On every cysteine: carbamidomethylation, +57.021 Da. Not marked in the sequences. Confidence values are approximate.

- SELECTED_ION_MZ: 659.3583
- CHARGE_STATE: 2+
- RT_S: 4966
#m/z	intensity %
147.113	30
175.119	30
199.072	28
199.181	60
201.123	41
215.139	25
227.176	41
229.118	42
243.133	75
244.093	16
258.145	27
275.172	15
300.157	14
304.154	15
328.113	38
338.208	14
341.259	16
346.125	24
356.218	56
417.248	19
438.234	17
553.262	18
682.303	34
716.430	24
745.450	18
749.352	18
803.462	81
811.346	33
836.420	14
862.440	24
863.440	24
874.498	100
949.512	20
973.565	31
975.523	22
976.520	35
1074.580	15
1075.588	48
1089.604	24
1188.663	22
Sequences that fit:
* VEACLLDKLEK, probability 0.90
Modified residues: only the fixed ones | Molecular formula: C57H100N14O19S | Calculated monoisotopic mass: 1316.7010 Da | Error: +0.8 ppm | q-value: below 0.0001 | Source protein: Gamma-interferon-inducible lysosomal thiol reductase (Ifi30, Q499T2) | Measured neutral mass: 1316.702 Da | Order taken from the database: V1-E2, C4-L5, L6-E10
Interpreted peaks: y1 (147.113), a2 (201.123), b2 (229.118), y2-H2O (258.145), b3 (300.157), y6 (745.450), y9 (1089.604)
Probable second peptide in the scan: LLTQHENIKNEIDNYEEDYQK (4+, m/z 659.82): b2 (227.176), y2 (275.172), y3 (438.234), y4 (553.262), y5 (682.303), y6 (811.346), b8 (949.512)

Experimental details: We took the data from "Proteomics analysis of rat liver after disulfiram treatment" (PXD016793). The biological material was derived from Rattus norvegicus. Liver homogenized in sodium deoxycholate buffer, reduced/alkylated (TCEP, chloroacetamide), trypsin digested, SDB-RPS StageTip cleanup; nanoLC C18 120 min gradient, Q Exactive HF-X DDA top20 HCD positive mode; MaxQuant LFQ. Conditions of this sample: strain: Sprague-Dawley; material: liver; treatment: none (standard diet alone); dose: 0 mg/kg body weight; medium: standard diet; time: 12 weeks. The digest was prepared with trypsin. Spectra were acquired by HCD fragmentation.